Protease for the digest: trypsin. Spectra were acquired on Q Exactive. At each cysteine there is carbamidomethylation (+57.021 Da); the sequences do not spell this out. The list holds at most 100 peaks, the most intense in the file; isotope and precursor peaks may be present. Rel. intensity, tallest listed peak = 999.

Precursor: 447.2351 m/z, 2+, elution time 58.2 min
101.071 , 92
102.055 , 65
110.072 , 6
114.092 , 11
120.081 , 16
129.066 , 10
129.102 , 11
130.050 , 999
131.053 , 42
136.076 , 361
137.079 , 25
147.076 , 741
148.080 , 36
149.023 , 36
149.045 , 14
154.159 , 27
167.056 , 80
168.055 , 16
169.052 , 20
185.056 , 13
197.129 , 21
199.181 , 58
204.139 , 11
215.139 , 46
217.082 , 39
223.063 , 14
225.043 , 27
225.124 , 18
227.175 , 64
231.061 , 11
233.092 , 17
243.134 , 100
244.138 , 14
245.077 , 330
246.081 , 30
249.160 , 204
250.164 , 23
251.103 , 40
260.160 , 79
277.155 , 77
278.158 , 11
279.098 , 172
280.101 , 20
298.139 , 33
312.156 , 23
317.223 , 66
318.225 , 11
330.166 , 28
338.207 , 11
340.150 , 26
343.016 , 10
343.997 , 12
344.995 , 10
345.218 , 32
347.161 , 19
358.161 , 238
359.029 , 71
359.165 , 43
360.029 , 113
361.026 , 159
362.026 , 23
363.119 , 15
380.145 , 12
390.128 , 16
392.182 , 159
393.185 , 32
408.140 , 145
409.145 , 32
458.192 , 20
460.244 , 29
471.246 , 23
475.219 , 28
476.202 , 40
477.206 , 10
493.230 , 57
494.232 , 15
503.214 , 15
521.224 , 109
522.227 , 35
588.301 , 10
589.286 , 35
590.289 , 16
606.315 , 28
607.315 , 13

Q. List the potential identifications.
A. {"LYDELLQ": "highly likely, 95%"}

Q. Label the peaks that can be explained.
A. 101.071 [imm(Q)]; 102.055 [imm(E)]; 129.066 [y(1)-18]; 130.050 [y(1)-17]; 131.053 [y(1)-17+i]; 136.076 [imm(Y)]; 137.079 [imm(Y)+i]; 147.076 [y(1)]; 148.080 [y(1)+i]; 199.181 [int LL-28]; 217.082 [int DE-28]; 227.175 [int LL]; 243.134 [y(2)-17]; 244.138 [y(2)-17+i]; 245.077 [int DE]; 246.081 [int DE+i]; 249.160 [a(2)]; 250.164 [a(2)+i]; 251.103 [int YD-28]; 260.160 [y(2)]; 277.155 [b(2)]; 278.158 [b(2)+i]; 279.098 [int YD]; 280.101 [int YD+i]; 340.150 [int DEL-18]; 358.161 [int DEL]; 359.165 [int DEL+i]; 390.128 [int YDE-18]; 392.182 [b(3)]; 393.185 [b(3)+i]; 408.140 [int YDE]; 409.145 [int YDE+i]; 471.246 [int DELL]; 493.230 [a(4)]; 494.232 [a(4)+i]; 503.214 [b(4)-18]; 521.224 [b(4)]; 522.227 [b(4)+i]

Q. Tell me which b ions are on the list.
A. b2, b3 and b4.

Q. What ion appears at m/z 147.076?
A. Ion: y(1). m/z: 147.076. Corresponds to the last residue (Q), charge 1+.

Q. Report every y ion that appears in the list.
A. y1 and y2.